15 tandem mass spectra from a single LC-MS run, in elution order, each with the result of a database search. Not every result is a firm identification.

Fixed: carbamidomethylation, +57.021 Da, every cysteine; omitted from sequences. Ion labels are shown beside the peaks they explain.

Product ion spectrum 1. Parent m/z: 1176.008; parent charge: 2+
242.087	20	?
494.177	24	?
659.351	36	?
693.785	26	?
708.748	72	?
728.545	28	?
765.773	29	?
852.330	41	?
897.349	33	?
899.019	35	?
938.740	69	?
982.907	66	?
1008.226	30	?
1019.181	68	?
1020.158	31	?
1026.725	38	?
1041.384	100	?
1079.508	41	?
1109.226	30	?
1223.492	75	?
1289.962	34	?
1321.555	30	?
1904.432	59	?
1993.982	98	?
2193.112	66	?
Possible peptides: unassigned

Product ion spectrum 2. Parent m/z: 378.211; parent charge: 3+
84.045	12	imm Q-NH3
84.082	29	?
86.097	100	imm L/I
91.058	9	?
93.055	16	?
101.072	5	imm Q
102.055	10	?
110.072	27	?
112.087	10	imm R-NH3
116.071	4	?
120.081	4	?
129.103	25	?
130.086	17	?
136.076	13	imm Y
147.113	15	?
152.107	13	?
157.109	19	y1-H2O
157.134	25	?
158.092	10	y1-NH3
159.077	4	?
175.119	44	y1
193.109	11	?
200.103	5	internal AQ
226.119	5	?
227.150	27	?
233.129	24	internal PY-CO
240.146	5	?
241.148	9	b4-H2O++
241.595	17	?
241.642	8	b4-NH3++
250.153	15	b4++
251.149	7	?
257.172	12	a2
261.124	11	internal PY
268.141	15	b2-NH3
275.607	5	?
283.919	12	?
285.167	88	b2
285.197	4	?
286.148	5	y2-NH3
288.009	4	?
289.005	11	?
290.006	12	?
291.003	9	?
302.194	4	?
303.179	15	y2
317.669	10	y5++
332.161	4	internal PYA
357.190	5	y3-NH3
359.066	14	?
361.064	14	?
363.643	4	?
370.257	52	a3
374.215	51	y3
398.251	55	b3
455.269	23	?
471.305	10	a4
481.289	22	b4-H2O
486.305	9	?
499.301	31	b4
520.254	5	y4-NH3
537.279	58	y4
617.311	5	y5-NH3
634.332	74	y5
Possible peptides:
#1 RQLTPYAQR (very strong, 99%)

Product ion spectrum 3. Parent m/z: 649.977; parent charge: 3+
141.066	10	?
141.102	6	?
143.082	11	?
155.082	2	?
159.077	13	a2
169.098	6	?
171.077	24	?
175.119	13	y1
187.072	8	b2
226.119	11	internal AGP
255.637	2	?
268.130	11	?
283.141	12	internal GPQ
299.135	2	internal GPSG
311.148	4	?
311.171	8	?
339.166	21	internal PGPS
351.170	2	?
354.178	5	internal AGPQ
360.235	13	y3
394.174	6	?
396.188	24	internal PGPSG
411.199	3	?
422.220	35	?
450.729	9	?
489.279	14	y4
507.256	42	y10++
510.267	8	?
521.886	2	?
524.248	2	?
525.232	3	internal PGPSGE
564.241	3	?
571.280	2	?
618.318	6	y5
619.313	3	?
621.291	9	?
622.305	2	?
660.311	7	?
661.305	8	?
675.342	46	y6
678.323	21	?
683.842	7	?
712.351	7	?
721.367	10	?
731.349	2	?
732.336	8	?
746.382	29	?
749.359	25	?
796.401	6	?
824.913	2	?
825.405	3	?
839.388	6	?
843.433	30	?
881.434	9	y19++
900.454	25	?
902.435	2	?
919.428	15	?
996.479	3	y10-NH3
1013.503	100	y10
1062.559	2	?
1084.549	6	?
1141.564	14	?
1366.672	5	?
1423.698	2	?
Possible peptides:
#1 GEPGSAGPQGPPGPSGEEGKR (strong, 90%)

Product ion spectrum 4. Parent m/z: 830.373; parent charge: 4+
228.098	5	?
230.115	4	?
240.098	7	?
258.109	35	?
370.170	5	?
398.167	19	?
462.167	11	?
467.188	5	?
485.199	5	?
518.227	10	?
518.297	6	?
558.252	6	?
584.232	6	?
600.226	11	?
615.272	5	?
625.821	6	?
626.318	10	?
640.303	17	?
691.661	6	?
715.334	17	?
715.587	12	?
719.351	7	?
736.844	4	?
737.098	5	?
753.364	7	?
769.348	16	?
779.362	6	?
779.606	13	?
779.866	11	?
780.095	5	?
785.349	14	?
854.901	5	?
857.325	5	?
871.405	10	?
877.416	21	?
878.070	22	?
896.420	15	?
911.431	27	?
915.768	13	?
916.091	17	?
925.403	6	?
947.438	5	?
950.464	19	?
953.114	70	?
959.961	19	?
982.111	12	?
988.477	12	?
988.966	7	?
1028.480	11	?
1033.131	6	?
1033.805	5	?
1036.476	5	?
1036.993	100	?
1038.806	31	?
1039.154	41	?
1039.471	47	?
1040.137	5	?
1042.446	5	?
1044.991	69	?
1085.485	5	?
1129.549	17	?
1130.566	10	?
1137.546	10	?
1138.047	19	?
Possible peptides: none found

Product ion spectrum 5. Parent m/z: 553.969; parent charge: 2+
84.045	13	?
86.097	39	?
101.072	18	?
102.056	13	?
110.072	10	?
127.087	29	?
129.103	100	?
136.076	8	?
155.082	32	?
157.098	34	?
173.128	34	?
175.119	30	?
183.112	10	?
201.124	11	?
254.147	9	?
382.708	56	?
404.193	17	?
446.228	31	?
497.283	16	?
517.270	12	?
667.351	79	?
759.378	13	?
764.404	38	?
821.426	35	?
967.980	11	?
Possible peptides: unassigned

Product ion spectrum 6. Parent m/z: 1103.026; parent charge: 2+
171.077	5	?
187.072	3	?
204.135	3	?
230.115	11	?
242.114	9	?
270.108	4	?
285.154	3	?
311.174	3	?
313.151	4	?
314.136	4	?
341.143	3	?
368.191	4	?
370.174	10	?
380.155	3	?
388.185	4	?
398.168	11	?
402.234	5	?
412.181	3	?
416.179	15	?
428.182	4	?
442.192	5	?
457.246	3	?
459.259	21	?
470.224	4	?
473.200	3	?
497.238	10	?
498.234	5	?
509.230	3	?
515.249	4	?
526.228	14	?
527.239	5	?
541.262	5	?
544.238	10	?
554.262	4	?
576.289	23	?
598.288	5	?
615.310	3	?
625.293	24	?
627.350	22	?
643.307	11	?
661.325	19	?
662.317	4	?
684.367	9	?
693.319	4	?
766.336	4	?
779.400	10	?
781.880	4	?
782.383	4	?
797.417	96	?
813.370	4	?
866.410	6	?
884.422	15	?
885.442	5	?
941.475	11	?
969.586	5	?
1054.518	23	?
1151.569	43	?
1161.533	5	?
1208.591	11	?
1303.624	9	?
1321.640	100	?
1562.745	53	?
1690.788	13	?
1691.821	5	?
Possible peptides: not identified

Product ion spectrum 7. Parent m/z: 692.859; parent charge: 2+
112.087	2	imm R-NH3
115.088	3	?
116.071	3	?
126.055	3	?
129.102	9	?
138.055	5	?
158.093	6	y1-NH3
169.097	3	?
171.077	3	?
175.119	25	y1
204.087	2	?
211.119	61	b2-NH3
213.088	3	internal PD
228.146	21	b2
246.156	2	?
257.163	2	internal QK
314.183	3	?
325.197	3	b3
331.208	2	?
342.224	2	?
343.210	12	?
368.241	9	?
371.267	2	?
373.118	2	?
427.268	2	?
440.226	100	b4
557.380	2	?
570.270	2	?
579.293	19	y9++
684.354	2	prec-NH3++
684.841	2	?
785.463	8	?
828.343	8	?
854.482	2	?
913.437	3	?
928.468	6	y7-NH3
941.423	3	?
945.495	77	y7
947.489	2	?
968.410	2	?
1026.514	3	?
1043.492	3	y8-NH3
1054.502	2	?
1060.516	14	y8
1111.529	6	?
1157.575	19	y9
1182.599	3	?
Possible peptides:
#1 ARPDNERQKDR (strong, 85%)

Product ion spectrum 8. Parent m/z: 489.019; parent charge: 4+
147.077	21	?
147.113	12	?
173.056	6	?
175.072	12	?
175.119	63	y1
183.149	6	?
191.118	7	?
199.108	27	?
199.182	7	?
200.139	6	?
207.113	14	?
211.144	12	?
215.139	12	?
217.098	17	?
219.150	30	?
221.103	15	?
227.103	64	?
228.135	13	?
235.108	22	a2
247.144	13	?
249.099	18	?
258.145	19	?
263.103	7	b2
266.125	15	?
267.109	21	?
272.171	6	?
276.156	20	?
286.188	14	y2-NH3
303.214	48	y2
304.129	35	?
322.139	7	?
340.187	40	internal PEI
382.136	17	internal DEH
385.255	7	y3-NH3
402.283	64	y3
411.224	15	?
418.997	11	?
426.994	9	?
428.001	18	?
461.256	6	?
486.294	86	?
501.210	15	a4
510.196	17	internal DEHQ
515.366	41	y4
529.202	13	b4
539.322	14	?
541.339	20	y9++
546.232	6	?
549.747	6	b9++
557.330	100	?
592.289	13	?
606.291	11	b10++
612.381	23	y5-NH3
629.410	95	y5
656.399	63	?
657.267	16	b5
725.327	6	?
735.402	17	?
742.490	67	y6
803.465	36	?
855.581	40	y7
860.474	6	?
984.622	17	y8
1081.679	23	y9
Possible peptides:
#1 FDEHQSKPEILNLVKR (very strong, 99%)
Another precursor seems to contribute: SSFVAPLEK, charge 2, m/z 489.27; its peaks: 147.113 y1; 175.072 b2; 276.156 y2; 322.139 b3; 486.294 y4; 557.330 y5; 656.399 y6; 803.465 y7

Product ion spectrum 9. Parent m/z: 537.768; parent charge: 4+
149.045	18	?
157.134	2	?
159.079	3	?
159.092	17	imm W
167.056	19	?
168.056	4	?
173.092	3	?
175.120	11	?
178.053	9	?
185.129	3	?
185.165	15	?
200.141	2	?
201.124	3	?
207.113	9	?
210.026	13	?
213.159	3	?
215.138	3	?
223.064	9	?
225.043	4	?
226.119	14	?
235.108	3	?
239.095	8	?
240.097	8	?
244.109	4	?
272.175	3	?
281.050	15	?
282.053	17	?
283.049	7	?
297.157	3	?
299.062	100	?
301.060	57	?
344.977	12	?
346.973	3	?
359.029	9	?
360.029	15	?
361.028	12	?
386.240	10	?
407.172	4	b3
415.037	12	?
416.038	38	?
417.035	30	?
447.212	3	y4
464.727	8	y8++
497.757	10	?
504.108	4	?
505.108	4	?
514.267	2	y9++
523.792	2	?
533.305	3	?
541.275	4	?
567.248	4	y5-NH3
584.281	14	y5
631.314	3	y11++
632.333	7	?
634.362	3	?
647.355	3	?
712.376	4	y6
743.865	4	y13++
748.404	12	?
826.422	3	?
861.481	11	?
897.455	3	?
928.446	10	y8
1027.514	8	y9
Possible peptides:
#1 YGWLAAPQAYVSEKHEGNK (strong, 90%)

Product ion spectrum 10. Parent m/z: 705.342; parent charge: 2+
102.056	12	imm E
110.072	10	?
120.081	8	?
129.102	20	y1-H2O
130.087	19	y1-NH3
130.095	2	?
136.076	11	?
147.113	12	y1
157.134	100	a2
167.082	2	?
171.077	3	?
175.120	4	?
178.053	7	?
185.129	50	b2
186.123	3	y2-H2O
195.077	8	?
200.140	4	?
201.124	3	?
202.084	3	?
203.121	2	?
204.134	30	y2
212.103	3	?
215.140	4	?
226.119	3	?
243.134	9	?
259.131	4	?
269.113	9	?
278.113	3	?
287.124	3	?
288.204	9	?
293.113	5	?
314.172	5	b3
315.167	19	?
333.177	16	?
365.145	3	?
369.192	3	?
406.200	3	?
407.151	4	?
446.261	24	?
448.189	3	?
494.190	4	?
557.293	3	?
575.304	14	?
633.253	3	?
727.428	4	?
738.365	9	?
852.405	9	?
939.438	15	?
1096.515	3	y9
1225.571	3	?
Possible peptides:
#1 LAEM[+15.9949]DRDLM[+15.9949]VGK (moderate, 75%)

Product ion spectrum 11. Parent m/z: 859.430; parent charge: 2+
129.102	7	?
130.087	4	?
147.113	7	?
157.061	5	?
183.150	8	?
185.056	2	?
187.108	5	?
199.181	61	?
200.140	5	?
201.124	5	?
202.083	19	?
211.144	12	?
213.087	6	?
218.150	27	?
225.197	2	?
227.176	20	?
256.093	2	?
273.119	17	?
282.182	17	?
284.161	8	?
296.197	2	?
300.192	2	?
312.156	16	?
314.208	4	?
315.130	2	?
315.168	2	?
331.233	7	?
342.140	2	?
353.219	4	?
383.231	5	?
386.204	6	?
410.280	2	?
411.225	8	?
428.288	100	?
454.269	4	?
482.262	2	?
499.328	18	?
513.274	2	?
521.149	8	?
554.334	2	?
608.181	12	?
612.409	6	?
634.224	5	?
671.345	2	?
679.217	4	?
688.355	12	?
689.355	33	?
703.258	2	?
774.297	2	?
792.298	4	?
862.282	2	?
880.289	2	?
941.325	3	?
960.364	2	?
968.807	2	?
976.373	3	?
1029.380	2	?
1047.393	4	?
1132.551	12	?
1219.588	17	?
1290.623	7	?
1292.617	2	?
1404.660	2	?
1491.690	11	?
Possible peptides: unknown

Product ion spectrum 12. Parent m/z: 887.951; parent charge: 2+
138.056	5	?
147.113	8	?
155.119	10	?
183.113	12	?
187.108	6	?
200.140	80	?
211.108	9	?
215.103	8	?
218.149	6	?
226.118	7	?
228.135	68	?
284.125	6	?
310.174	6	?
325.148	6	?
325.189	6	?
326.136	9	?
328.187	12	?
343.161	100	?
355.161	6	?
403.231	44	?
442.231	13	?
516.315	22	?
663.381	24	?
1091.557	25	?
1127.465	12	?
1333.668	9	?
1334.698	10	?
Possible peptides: unidentified

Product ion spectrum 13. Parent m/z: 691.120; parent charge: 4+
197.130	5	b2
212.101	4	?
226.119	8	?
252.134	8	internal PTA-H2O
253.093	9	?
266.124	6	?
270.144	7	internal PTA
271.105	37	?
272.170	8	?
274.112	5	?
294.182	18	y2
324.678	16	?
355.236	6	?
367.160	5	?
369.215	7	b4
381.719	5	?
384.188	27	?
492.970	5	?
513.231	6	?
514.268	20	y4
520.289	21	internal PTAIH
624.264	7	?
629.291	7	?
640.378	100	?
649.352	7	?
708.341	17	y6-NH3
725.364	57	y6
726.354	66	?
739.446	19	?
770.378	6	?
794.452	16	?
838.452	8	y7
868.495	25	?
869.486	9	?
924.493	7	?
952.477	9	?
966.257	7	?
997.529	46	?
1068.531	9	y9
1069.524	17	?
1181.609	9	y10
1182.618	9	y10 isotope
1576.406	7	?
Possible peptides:
#1 VPTAIHQLYLDSNKIETIPNGYFK (strong, 90%)

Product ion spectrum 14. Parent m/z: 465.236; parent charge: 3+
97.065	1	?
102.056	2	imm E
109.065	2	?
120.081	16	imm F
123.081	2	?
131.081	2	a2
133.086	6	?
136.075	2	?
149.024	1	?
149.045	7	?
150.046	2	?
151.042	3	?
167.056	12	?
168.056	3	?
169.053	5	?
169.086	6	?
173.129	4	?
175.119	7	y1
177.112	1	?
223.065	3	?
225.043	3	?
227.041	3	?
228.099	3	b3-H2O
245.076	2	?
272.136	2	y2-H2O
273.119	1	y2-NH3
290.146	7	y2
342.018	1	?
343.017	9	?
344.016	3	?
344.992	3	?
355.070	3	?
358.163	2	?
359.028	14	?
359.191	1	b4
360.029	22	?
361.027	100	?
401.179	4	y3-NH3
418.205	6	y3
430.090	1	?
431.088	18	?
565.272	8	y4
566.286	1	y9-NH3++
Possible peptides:
#1 ASSIIDELFQDR (strong, 90%)

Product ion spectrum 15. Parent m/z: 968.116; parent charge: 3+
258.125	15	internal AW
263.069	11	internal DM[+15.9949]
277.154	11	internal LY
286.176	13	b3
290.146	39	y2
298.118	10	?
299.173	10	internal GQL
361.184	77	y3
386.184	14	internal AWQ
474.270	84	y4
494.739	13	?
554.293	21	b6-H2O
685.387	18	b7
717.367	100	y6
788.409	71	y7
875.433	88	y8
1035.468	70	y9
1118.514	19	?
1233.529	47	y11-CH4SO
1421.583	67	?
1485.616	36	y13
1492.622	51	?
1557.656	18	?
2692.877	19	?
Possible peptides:
#1 LATTGQLYLAWQAGMDM[+15.9949]CSAGWLADR (weak, 60%)
#2 LATTGQLYLAWQAGM[+15.9949]DMCSAGWLADR (very weak, 25%)
These differ only in where the modification sits.

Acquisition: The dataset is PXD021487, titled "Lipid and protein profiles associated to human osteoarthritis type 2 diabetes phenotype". The sample was sourced from Homo sapiens. Human articular cartilage from osteoarthritis patients with or without type 2 diabetes was profiled to find protein (and lipid) differences linked to the metabolic osteoarthritis/diabetes phenotype. The proteomic part uses label-free shotgun LC-MS/MS of cartilage digests. Cartilage proteins digested with trypsin; peptides trapped and separated on a PepMap C18 nano column (180 min acetonitrile gradient), Q Exactive positive mode DDA top-10; label-free quantification in Proteome Discoverer 2.2. The sample: material: cartilage; clinical group: osteoarthritis. Enzymatic digestion was performed using trypsin. The spectra come from Q Exactive, and fragmentation was by HCD.